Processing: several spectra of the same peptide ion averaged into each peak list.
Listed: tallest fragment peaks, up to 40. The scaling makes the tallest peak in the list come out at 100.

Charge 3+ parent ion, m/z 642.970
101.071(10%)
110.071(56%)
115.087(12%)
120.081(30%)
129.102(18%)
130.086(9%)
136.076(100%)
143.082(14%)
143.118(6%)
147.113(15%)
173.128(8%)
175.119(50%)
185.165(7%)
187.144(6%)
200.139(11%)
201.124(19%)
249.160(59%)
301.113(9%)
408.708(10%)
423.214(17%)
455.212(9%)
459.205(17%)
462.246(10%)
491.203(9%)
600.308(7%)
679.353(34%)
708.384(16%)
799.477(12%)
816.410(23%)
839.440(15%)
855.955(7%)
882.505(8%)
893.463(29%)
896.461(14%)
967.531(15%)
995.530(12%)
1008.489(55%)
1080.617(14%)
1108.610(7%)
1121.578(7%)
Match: VQHPM[Oxidation]YFDGQFVTWR (confidence 90%)
PTMs: oxidation on M5
Molecular formula: C90H123N23O23S
Theoretical neutral mass: 1925.8883 Da
Bond coverage: 5 of 14
Ions assigned: [(101.071, "immonium Q"), (110.071, "immonium H"), (120.081, "immonium F"), (136.076, "immonium Y"), (173.128, "internal VT-CO"), (175.119, "y1"), (200.139, "a2"), (201.124, "internal VT"), (301.113, "internal DGQ"), (462.246, "b4"), (708.384, "y5"), (893.463, "y7"), (1008.489, "y8")]

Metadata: The sample under study is from Escherichia coli. Ions fragmented via HCD.